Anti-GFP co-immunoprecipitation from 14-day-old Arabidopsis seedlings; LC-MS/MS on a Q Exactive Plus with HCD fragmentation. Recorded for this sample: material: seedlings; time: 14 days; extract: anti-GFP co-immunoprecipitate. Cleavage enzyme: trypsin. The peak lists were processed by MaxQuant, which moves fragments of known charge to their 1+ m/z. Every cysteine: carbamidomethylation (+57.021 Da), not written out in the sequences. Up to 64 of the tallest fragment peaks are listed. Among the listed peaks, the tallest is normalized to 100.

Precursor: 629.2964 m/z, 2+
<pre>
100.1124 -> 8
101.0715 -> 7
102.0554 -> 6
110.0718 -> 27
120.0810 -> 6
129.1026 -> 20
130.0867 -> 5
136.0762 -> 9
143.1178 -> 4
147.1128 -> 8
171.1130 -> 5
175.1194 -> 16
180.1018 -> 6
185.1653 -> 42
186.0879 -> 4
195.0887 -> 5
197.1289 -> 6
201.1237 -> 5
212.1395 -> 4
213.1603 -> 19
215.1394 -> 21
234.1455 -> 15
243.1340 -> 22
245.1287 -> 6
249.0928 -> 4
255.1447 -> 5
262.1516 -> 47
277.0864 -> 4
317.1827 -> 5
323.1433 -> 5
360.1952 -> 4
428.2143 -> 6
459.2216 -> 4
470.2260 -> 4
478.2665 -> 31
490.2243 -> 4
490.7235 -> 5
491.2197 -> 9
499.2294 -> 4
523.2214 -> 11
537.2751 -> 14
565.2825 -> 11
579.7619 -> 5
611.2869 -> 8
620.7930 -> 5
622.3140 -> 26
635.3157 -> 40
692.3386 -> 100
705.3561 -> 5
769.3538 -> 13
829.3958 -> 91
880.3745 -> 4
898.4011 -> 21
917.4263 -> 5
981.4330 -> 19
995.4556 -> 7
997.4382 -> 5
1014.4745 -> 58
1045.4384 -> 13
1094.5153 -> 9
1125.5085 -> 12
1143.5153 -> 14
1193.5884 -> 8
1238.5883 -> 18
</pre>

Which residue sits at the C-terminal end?
K, that is, lysine.

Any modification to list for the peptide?
Yes. Mods: oxidation on M3 and oxidation on M5.

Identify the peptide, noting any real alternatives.
VLM[+15.9949]EM[+15.9949]GSPFSK
Confidence in the match: 0.99

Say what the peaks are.
E immonium = 102.0554, F immonium = 120.0810, y1-H2O = 129.1026, y1-NH3 = 130.0867, y1 = 147.1128, a2 = 185.1653, b2 = 213.1603, y2 = 234.1455, b3 = 360.1952, y4 = 478.2665, y9-CH4SO++ = 491.2197, y9++ = 523.2214, y10++ = 579.7619, y6 = 622.3140, y7-CH4SO = 705.3561, y7 = 769.3538, y8 = 898.4011, y9-CH4SO = 981.4330, y9 = 1045.4384, y10-CH4SO = 1094.5153

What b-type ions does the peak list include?
b2 and b3.

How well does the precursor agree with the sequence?
The calculated value is m/z 629.2963, and the resulting error is +0.1 ppm.

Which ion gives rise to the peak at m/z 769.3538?
m/z 769.3538 = y7; the last 7 residues (MGSPFSK), charge 1+.